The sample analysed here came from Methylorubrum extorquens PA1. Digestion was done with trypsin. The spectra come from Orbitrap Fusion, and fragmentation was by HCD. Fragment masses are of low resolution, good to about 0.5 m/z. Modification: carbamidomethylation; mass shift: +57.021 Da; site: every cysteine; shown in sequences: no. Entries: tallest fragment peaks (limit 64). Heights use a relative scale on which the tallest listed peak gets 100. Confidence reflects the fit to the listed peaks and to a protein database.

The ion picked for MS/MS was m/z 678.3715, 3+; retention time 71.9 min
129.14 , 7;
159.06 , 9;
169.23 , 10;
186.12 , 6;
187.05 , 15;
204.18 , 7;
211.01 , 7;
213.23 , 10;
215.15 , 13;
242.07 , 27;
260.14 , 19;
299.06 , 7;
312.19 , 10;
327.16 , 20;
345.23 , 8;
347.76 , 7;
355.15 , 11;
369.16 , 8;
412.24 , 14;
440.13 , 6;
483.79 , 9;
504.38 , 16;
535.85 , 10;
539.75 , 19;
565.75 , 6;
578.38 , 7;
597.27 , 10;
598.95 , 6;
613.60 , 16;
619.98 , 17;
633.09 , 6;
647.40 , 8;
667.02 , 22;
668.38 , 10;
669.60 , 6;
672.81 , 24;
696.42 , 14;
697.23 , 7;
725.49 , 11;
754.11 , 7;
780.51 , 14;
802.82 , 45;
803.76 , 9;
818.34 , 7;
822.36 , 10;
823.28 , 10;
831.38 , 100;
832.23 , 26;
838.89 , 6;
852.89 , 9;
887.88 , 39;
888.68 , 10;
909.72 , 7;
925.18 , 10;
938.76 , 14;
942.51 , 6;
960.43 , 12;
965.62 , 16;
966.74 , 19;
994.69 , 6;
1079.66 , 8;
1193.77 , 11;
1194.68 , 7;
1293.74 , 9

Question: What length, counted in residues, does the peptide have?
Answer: It has 20 residues.

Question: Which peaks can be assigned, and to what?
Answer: 204.18: y2 +GK, 504.38: y5 +AQT, 780.51: y7 +LY, 965.62: y9 +GK, 539.75: y10^2 +I, 1193.77: y11 +D, 597.27: y11^2, 696.42: y13^2 +VV, 754.11: y14^2 +D, 802.82: y15^2 +P, 831.38: y16^2 +G, 887.88: y17^2 +I, 966.74: y19^2 +GT, 159.06: b2 +TG, 260.14: b3 +T, 129.14: y1-H2O, 186.12: y2-H2O, 412.24: b5-H2O, 345.23: a4, 672.81: p-H2O^3, 1194.68: y11 M+1

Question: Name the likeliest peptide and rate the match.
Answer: TGTIGPDVVDIGKLYAQTGK (prob. 99%)

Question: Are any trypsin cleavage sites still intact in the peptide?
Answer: It contains 1, located after K13.

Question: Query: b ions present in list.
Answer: b2 and b3.